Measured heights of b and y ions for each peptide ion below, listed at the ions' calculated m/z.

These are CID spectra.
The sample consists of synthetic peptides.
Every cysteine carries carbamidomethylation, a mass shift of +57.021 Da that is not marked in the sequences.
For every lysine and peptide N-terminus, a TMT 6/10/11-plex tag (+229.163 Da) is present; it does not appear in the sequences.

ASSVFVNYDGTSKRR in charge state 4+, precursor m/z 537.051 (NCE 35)
175.12 : 7 <y1+>
230.16 : 9 <y3+++>
259.17 : 1 <y4+++>
301.21 : 4 <b1+>
344.74 : 9 <y3++>
350.21 : 2 <y7+++>
388.24 : 7 <b2+>
438.78 : 2 <y5++>
442.58 : 21 <y9+++>
467.29 : 44 <y6++>
475.27 : 34 <b3+>
524.81 : 36 <y7++>
557.64 : 5 <y12+++>
574.34 : 41 <b4+>
586.65 : 7 <y13+++>
606.34 : 34 <y8++>
615.67 : 22 <y14+++>
657.69 : 11 <b14+++>
663.36 : 100 <y9++>
712.89 : 35 <y10++>
721.41 : 52 <b5+>
786.43 : 16 <y11++>
820.48 : 7 <b6+>
934.52 : 5 <b7+>
1212.61 : 15 <b9+>

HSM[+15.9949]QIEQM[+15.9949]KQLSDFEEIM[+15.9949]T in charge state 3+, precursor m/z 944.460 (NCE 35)
367.23 : 1 <b1+>
380.18 : 3 <y3+>
486.24 : 1 <b6++>
509.23 : 1 <y4+>
638.27 : 1 <y5+>
785.34 : 3 <y6+>
802.42 : 5 <b9++>
842.44 : 3 <b5+>
866.92 : 10 <y12++>
900.37 : 2 <y7+>
966.51 : 11 <b12++>
971.48 : 3 <b6+>
987.40 : 2 <y8+>
1024.02 : 24 <b13++>
1097.56 : 18 <b14++>
1099.54 : 2 <b7+>
1100.48 : 2 <y9+>
1162.08 : 31 <b15++>
1226.60 : 62 <b16++>
1228.54 : 2 <y10+>
1233.08 : 3 <y18++>
1283.14 : 100 <b17++>

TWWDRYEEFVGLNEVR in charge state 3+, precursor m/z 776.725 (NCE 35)
274.19 : 18 <y2+>
331.22 : 3 <b1+>
403.23 : 1 <y3+>
467.26 : 1 <y8++>
487.76 : 13 <b5++>
517.27 : 8 <y4+>
531.78 : 1 <y9++>
569.29 : 4 <b6++>
630.36 : 6 <y5+>
633.81 : 19 <b7++>
677.84 : 8 <y11++>
687.38 : 39 <y6+>
698.33 : 43 <b8++>
703.38 : 8 <b3+>
755.89 : 86 <y12++>
786.45 : 11 <y7+>
813.40 : 4 <y13++>
818.40 : 38 <b4+>
821.40 : 23 <b10++>
849.91 : 31 <b11++>
906.45 : 23 <b12++>
933.52 : 25 <y8+>
963.47 : 33 <b13++>
999.48 : 18 <y15++>
1027.99 : 100 <b14++>
1062.56 : 14 <y9+>
1077.53 : 22 <b15++>
1191.60 : 3 <y10+>
1266.61 : 2 <b7+>
1354.66 : 6 <y11+>
1395.65 : 6 <b8+>
1542.72 : 2 <b9+>
1641.79 : 2 <b10+>

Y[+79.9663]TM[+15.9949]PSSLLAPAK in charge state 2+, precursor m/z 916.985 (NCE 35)
376.28 : 19 <y1+>
447.31 : 3 <y2+>
473.20 : 7 <b1+>
544.37 : 100 <y3+>
574.25 : 5 <b2+>
615.40 : 46 <y4+>
721.28 : 12 <b3+>
728.49 : 17 <y5+>
818.34 : 2 <b4+>
841.57 : 9 <y6+>
905.37 : 1 <b5+>
928.60 : 7 <y7+>
1015.63 : 1 <y8+>
1105.48 : 3 <b7+>
1112.69 : 24 <y9+>
1218.57 : 26 <b8+>
1259.72 : 3 <y10+>
1289.60 : 50 <b9+>
1360.77 : 4 <y11+>
1457.69 : 5 <b11+>

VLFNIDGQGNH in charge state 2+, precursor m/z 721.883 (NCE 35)
270.12 : 3 <y2+>
327.14 : 8 <y3+>
329.24 : 12 <b1+>
442.32 : 13 <b2+>
455.20 : 1 <y4+>
512.22 : 53 <y5+>
589.39 : 12 <b3+>
627.25 : 12 <y6+>
703.43 : 24 <b4+>
740.33 : 3 <y7+>
816.52 : 23 <b5+>
854.38 : 6 <y8+>
931.55 : 100 <b6+>
988.57 : 9 <b7+>
1001.44 : 7 <y9+>
1114.53 : 10 <y10+>
1116.63 : 21 <b8+>
1173.65 : 10 <b9+>
1287.69 : 34 <b10+>